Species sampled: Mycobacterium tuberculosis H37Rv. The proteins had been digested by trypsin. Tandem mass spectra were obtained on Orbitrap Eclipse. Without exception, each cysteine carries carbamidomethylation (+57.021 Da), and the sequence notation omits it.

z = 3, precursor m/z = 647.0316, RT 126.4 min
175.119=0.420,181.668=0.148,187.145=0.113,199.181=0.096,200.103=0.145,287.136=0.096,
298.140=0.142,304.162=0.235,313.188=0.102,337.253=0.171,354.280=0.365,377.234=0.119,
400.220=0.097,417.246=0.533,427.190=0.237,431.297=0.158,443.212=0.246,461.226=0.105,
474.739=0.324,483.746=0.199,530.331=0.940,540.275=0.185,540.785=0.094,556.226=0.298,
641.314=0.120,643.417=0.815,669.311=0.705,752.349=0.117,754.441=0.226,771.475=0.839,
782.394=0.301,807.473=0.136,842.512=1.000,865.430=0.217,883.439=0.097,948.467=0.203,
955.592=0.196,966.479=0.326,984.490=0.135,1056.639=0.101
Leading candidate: LPEAEEITTLAQLLLER
Certainty: 0.99
Modifications: none | Calculated mass: 1938.0674 Da | Error: +2.9 ppm | Matched intensity: 76% | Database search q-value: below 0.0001 | Species: Mycobacterium tuberculosis | Residues whose order the peaks leave open: L1-E6
Peak identities:
m/z 842.512: y7
m/z 530.331: y4
m/z 771.475: y6
m/z 643.417: y5
m/z 669.311: b6
m/z 417.246: y3
m/z 175.119: y1
m/z 966.479: b9-H2O
m/z 782.394: b7
m/z 556.226: internal PEAEE
m/z 443.212: internal AEEI
m/z 304.162: y2
m/z 754.441: y6-NH3
m/z 865.430: b8-H2O
m/z 955.592: y8
m/z 200.103: internal AQ
m/z 298.140: internal PEA
m/z 984.490: b9
m/z 641.314: a6
m/z 377.234: y6-H2O 2+
m/z 313.188: internal LAQ
m/z 1056.639: y9
m/z 883.439: b8
m/z 400.220: y3-NH3
m/z 287.136: y2-NH3